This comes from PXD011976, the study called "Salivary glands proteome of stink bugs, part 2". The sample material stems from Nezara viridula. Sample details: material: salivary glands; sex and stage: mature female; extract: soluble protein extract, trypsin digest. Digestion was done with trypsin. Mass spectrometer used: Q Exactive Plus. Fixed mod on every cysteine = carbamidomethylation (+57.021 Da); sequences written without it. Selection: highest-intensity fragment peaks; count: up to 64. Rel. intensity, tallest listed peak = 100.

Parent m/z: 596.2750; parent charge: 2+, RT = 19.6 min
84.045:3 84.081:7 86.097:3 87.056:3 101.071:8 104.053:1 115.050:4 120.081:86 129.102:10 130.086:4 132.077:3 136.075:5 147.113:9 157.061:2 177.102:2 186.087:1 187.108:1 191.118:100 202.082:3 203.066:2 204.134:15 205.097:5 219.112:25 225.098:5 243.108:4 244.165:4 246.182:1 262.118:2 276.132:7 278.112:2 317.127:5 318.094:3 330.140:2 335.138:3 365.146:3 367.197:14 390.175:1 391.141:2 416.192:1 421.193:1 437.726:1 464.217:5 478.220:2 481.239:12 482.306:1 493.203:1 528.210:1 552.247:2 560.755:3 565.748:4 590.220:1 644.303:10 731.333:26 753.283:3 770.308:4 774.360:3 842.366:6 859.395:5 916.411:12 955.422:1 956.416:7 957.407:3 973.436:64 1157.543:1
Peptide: AFGGQSYNYGK
Confidence: 0.99
Modified residues: none
Mass error: -0.2 ppm
Cleavages seen: 10 of 10
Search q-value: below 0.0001
Residues whose order the peaks leave open: none
Labelled peaks:
imm Q-17: 84.045
imm K-17: 84.081
imm N: 87.056
imm Q: 101.071
internal-GG: 115.050
imm F: 120.081
y1-18: 129.102
y1-17: 130.086
imm Y: 136.075
y1: 147.113
internal-FG-28: 177.102
internal-GQ: 186.087
y2-17: 187.108
a2: 191.118
y2: 204.134
internal-FG: 205.097
b2: 219.112
internal-GGQ: 243.108
internal-FGG: 262.118
b3: 276.132
internal-YN: 278.112
internal-GGQS: 330.140
internal-SYN: 365.146
y3: 367.197
internal-FGGQ: 390.175
y7-18(2+): 421.193
y4-17: 464.217
y9-18(2+): 478.220
y4: 481.239
internal-QSYN: 493.203
internal-SYNY: 528.210
y10-17(2+): 552.247
y10(2+): 560.755
y5: 644.303
y6: 731.333
y7-17: 842.366
y7: 859.395
y8: 916.411
y9-18: 955.422
y9-17: 956.416
y9: 973.436